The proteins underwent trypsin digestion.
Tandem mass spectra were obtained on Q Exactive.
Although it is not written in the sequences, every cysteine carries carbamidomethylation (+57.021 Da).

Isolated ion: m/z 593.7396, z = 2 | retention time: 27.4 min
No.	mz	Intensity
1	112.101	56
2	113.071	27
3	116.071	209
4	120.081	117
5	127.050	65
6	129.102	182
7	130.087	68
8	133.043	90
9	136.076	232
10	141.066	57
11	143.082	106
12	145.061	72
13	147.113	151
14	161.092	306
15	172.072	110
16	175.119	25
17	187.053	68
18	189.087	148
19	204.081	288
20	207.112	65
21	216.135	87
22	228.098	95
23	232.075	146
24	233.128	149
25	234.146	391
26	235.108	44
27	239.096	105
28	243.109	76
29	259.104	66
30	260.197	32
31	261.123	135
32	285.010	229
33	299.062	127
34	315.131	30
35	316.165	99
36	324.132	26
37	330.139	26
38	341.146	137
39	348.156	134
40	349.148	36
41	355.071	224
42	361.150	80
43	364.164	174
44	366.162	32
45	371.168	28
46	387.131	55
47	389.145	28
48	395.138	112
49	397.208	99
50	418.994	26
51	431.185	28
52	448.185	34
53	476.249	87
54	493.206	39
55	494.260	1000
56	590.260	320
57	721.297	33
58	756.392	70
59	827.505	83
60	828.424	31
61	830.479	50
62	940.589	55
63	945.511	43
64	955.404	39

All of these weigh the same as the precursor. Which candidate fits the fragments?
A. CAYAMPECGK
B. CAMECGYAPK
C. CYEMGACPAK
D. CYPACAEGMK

The answer is CAYAMPECGK, option A.

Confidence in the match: 99%
Fragment assignments: 129.10 (y1-H2O) | 130.09 (y1-NH3) | 133.04 (a1) | 136.08 (Y immonium) | 147.11 (y1) | 204.08 (a2) | 232.08 (b2) | 361.15 (y6++) | 364.16 (y3) | 387.13 (PEC internal) | 395.14 (b3) | 493.21 (y4) | 590.26 (y5) | 721.30 (y6) | 955.40 (y8)
Apparently also in the isolation window: TSGNAYVPYSK/2 at m/z 593.79, with 189.09 (b2) | 234.15 (y2) | 397.21 (y3) | 431.19 (b5) | 494.26 (y4) | 756.39 (y6)